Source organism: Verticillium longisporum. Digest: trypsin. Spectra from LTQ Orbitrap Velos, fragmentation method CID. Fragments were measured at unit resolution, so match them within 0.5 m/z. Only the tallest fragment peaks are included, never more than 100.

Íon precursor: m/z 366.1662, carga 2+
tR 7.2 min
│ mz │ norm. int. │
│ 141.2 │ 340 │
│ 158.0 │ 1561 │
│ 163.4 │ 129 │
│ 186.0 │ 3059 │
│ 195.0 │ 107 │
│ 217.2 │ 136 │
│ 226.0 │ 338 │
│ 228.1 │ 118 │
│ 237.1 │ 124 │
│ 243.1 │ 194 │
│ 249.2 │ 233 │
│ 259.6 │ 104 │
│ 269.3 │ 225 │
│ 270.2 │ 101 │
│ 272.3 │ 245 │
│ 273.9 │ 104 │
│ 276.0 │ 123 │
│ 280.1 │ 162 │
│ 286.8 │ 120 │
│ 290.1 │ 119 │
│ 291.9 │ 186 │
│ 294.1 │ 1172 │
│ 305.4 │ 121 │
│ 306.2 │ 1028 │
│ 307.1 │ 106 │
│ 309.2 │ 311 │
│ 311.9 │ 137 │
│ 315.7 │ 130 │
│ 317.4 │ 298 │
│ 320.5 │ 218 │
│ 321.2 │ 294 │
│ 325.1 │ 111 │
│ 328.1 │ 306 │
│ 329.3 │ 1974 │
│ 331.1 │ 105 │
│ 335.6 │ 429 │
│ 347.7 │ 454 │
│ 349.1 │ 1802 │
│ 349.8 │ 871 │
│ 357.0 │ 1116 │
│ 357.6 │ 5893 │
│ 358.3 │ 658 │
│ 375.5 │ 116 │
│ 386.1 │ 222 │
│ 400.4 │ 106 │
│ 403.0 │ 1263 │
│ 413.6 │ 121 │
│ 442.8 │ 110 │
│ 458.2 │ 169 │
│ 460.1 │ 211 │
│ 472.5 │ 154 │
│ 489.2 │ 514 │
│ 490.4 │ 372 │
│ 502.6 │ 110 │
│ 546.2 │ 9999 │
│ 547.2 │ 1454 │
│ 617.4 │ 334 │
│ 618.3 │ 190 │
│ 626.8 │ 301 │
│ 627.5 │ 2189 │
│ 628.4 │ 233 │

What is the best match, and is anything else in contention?
NAGC(+57.02)GPR
Confidence: high

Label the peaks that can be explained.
[(546.2, "y5+"), (357.6, "precursor-H2O++"), (186.0, "b2+"), (329.3, "y3+"), (158.0, "a2+ or y1-NH3+"), (547.2, "y5+ iso1"), (403.0, "b4+"), (489.2, "y4+"), (226.0, "b3-NH3+"), (617.4, "y6+"), (309.2, "y6++"), (272.3, "y2+"), (386.1, "b4-NH3+"), (460.1, "b5+")]

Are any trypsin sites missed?
Zero.

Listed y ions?
y2, y3, y4, y5 and y6.

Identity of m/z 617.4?
Assignment for m/z 617.4: y6+, i.e. the last 6 residues (AGCGPR), charge 1+.